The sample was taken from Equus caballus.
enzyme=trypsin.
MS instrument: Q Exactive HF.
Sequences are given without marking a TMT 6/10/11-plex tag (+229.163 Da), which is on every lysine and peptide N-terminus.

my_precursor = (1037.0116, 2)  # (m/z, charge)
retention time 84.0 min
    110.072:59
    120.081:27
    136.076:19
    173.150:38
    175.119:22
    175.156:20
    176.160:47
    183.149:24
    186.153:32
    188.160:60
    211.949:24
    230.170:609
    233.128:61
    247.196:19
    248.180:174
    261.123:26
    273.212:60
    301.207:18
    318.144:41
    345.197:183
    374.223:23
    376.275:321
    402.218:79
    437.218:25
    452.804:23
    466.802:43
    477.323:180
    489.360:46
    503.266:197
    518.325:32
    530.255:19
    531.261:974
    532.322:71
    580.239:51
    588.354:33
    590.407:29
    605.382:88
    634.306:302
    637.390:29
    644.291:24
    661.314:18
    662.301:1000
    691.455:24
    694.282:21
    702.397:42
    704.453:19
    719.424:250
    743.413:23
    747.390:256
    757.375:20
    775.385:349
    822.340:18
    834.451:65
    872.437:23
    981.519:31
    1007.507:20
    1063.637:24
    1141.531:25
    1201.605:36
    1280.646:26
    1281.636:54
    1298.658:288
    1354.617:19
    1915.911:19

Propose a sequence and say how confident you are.
DGEMIPYGFDNQTK
ID confidence: near certain
Runners-up: nothing close

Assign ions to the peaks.
y1	376.275
y2	477.323
y3	605.382
y4	719.424
y5	834.451
y6	981.519
y8	1201.605
y9	1298.658
b1	345.197
b2	402.218
b3	531.261
b4	662.301
b5	775.385
b6	872.437
b10	1354.617
y3-NH3	588.354
y4-NH3	702.397
y9-H2O	1280.646
y9-NH3	1281.636
b4-H2O	644.291
b5-H2O	757.375
a2	374.223
a3	503.266
a4	634.306
a5	747.390
internal PY-CO	233.128
internal PY	261.123
internal PYG	318.144
internal PYGFD	580.239
internal PYGFDN	694.282
Imm-F	120.081
Imm-Y	136.076
tag ion	230.170

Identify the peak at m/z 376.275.
m/z 376.275 is assigned as y1, that is, the last residue (K), charge 1+.

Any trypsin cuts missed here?
No.